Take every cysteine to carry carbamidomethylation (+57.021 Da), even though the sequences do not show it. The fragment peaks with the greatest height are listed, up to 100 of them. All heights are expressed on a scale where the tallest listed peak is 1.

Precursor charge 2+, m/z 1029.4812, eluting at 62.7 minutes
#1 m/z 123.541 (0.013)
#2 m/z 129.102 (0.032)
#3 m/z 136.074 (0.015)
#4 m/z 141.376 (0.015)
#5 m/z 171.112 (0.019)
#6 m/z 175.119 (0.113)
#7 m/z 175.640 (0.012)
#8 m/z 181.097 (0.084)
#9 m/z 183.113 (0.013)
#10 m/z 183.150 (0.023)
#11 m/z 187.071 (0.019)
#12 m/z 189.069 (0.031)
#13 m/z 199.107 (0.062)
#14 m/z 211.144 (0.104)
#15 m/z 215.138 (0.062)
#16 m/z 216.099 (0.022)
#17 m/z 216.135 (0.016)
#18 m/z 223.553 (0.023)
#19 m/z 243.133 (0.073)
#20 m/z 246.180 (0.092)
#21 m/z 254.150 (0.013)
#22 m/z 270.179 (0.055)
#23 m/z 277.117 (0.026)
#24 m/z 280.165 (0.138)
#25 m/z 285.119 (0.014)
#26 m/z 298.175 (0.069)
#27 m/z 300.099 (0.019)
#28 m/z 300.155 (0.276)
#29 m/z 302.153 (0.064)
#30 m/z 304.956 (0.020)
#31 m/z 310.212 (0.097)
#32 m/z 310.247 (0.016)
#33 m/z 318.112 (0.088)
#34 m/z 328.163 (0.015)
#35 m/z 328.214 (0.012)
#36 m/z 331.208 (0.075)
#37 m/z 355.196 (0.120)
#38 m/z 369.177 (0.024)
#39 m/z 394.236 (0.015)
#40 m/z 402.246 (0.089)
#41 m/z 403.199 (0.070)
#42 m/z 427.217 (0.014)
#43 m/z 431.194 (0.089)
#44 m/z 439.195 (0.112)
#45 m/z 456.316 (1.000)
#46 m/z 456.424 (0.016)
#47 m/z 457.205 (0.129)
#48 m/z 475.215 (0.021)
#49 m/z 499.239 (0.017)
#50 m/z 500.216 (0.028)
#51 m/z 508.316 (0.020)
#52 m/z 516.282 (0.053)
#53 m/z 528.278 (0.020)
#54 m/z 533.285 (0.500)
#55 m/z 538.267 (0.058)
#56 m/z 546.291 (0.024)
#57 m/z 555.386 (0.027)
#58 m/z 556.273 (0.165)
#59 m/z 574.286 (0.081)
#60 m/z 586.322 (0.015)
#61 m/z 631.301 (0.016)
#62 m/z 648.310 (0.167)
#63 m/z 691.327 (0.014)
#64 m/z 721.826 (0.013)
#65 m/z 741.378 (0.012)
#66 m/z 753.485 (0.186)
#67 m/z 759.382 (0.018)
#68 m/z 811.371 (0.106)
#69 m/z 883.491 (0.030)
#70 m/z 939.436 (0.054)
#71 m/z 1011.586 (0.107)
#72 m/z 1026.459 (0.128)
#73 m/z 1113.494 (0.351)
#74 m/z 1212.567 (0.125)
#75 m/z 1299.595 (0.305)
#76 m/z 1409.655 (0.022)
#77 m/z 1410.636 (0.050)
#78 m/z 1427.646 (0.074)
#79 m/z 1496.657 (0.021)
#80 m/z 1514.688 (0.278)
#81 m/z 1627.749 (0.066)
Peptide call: LEGMLSQSVSSQYN[Deamidated]MAGVR [99%]
Molecular formula: C85H140N24O31S2; Cleavages seen: 16 of 18; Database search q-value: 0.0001; From protein: Methylosome subunit pICln (Clns1a, Q61189); Protein positions: 187-205; Protein's organism: Mus musculus; Residues whose order the peaks leave open: L1-E2, G17-V18
Ions assigned: 136.074 [imm. Y], 175.119 [y1], 187.071 [int EG], 189.069 [int GM], 215.138 [a2], 216.099 [int SQ], 243.133 [b2], 300.099 [int EGM-18], 300.155 [b3], 302.153 [int GML], 318.112 [int EGM], 331.208 [y3], 402.246 [y4], 403.199 [a4], 431.194 [b4], 533.285 [y5], 631.301 [b6], 648.310 [y6], 759.382 [b7], 811.371 [y7], 939.436 [y8], 1026.459 [y9], 1113.494 [y10], 1212.567 [y11], 1299.595 [y12], 1409.655 [y13-18], 1410.636 [b13], 1427.646 [y13], 1496.657 [y14-18], 1514.688 [y14], 1627.749 [y15]

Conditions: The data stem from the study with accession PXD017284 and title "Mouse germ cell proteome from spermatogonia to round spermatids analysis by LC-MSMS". Material from Mus musculus was analysed. Sample details: material: male germ cells; fraction: fraction 3. The digestion used trypsin. Instrument: Q Exactive HF, HCD.